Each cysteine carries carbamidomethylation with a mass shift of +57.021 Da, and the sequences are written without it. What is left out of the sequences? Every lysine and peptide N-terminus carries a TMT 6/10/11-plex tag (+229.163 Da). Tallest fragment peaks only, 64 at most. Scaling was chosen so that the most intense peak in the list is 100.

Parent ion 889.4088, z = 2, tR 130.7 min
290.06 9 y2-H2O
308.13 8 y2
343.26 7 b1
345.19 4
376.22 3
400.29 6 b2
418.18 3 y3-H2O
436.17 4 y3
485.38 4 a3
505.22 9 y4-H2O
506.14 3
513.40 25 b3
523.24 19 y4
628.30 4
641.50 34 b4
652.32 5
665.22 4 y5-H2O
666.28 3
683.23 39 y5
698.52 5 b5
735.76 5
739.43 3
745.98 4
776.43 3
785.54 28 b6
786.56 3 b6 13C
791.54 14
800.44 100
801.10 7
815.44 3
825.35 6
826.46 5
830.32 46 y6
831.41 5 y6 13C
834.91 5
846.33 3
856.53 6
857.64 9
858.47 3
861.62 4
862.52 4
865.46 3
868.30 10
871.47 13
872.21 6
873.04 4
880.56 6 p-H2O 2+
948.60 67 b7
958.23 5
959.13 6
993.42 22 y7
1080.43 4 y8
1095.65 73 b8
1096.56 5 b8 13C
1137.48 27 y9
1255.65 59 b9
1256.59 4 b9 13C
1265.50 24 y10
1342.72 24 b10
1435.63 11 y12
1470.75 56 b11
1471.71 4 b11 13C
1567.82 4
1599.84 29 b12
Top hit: LGIQGSYFCSQEC, confident
PTMs: only the fixed ones
Calculated mass: 1776.8014 Da
Precursor error: +0.9 ppm
Explained intensity: 72%
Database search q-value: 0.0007
Neutral mass: 1776.803 Da
Cleavage: one end was not made by the enzyme

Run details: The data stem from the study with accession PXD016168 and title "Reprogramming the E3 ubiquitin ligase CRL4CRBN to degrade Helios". The sample was sourced from Homo sapiens. Recorded for this sample: run type: fraction series; strain: Jurkat; material: cells; health: T-cell acute lymphoblastic leukemia cell line; time: 4 hours; tmt channels: vehicle (DMSO) x3, ALV1 1 µM, ALV2 1 µM; fraction: 15. Proteins were cut into peptides with trypsin. Instrument and fragmentation method: Orbitrap Fusion Lumos, CID. The fragment scans are low resolution (about ±0.5 m/z).